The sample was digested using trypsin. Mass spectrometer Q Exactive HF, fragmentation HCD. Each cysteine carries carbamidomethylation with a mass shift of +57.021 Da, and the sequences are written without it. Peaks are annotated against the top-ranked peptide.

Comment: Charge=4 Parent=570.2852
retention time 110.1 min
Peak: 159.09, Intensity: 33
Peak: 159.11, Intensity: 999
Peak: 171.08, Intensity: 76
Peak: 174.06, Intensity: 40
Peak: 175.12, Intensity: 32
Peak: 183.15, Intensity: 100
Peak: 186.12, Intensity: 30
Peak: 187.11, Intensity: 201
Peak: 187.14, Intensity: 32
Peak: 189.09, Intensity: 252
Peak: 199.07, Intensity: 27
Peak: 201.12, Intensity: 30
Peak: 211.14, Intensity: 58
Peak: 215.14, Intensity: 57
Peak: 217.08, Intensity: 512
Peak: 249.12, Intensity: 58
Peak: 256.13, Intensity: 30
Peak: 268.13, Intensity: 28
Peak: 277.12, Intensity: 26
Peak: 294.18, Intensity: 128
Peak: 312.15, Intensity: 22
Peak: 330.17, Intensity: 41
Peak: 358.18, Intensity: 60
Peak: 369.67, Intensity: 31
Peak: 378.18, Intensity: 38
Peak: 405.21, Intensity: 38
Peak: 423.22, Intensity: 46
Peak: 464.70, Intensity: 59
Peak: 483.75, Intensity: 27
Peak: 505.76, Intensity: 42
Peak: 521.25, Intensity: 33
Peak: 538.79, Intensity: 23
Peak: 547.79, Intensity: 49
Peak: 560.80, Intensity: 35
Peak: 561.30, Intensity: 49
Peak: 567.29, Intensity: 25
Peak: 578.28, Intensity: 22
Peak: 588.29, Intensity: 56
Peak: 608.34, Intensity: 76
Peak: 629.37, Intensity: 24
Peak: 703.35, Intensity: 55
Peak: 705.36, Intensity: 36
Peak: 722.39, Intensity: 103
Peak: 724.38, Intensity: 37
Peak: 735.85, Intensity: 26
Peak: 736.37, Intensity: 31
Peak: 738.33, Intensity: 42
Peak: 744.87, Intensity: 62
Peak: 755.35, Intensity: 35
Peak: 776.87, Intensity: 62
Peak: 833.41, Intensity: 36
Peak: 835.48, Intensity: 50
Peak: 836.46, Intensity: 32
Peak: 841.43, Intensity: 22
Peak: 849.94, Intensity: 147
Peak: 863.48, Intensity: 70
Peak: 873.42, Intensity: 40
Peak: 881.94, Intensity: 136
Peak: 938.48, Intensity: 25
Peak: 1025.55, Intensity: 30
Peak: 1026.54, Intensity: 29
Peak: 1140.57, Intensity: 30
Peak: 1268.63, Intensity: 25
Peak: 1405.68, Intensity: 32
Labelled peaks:
y2 +FK	294.18
y3 +E	423.22
y5 +GK	608.34
y6 +N	722.39
y8 +W(kyn)L	1025.55
y9 +D	1140.57
y10 +Q	1268.63
y11(2+) +H	703.35
y12(2+) +M(ox)	776.87
y13(2+) +I	833.41
y14(2+) +P	881.94
y14(3+)	588.29
y15(2+) +L	938.48
b2 +SV	187.11
b9(2+)	505.76
y3-18	405.21
y6-17	705.36
y12-64(2+)	744.87
y14-64(2+)	849.94
y14-17(2+)	873.42
b3-18	256.13
a2	159.11
internal LP-28	183.15
internal GK	186.12
internal SE-28	189.09
internal SE-18	199.07
internal LP	211.14
internal SE	217.08
internal EF-28	249.12
internal EF	277.12
internal SEL-18	312.15
internal SEL	330.17
internal PIM(ox)	358.18
internal PIM(ox)HQD	738.33
immonium W	159.09
Leading candidate: SVSELPIM(ox)HQDW(kyn)LNGKEFK
Estimated probability: 0.90
Modifications: oxidation on M8 and oxidation to kynurenine on W12; Formula: C101H156N26O32S; Matched intensity: 77%; Backbone bonds with an ion: 13 of 18; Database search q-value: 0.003; Stretches of unproven order: S1-V2, S3-E4, W12-L13, G15-K16, F18-K19